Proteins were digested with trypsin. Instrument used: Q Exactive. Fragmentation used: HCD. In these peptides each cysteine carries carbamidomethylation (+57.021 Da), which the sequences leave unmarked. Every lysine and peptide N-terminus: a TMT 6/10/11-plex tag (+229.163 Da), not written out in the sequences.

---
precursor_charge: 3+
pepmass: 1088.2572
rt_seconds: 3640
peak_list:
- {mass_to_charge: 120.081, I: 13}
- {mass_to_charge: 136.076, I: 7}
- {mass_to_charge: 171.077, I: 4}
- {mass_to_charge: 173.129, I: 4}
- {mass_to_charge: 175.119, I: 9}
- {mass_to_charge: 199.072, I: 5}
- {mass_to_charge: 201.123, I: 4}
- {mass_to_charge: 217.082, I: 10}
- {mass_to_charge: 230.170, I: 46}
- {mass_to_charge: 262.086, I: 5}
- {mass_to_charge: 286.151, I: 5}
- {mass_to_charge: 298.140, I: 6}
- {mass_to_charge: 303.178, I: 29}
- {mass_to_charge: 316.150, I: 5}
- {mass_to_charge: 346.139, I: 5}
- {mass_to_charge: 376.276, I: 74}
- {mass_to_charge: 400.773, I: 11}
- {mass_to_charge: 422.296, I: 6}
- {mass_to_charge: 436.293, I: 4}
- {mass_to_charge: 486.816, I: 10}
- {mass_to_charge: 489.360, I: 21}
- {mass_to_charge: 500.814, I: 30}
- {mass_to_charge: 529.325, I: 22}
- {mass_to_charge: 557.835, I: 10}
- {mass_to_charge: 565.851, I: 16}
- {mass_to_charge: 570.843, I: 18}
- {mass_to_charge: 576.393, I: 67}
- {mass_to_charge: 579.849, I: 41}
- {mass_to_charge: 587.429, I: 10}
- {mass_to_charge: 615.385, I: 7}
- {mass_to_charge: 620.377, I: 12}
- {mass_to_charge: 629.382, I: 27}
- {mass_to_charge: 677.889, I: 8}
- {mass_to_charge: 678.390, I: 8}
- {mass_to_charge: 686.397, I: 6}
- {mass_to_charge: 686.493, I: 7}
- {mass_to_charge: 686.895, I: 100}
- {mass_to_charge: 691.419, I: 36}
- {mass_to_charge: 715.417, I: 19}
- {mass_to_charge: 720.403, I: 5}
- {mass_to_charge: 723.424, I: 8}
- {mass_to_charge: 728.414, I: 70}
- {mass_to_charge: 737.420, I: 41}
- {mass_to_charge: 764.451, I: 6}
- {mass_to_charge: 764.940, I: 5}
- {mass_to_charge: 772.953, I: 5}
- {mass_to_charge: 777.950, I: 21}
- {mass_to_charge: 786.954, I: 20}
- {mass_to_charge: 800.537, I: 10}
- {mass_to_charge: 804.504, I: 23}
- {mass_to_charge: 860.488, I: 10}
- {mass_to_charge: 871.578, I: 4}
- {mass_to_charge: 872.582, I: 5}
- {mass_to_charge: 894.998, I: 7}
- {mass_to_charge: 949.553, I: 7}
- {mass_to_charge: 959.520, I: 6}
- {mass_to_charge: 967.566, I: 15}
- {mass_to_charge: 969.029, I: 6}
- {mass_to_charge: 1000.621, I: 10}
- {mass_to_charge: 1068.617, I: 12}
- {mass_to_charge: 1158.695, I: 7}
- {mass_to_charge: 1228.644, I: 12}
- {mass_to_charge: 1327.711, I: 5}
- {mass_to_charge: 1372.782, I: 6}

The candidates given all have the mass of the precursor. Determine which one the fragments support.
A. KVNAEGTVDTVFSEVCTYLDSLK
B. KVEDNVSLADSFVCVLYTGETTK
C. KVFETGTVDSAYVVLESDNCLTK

Result: A, KVNAEGTVDTVFSEVCTYLDSLK. Matched b and y ions stand at 26 for A, 3 for B and 3 for C.

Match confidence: 99%
Annotation: [(376.276, "y1 +K"), (489.360, "y2 +L"), (576.393, "y3 +S"), (691.419, "y4 +D"), (804.504, "y5 +L"), (967.566, "y6 +Y"), (1068.617, "y7 +T"), (1228.644, "y8 +C"), (1327.711, "y9 +V"), (587.429, "b1 +K"), (686.493, "b2 +V"), (800.537, "b3 +N"), (400.773, "b3^2"), (871.578, "b4 +A"), (436.293, "b4^2"), (1000.621, "b5 +E"), (500.814, "b5^2"), (529.325, "b6^2 +G"), (1158.695, "b7 +T"), (579.849, "b7^2"), (629.382, "b8^2 +V"), (1372.782, "b9 +D"), (686.895, "b9^2"), (737.420, "b10^2 +T"), (786.954, "b11^2 +V"), (860.488, "b12^2 +F"), (949.553, "y6-H2O"), (570.843, "b7-H2O^2"), (620.377, "b8-H2O^2"), (677.889, "b9-H2O^2"), (728.414, "b10-H2O^2"), (777.950, "b11-H2O^2"), (894.998, "b13-H2O^2"), (959.520, "b14-H2O^2"), (173.129, "internal TV-CO"), (199.072, "internal DT-H2O"), (201.123, "internal TV"), (217.082, "internal DT"), (262.086, "internal CT"), (298.140, "internal TVD-H2O"), (316.150, "internal TVD"), (120.081, "F immonium"), (136.076, "Y immonium"), (230.170, "intact tag"), (678.390, "b9-H2O^2+i"), (872.582, "b4+i")]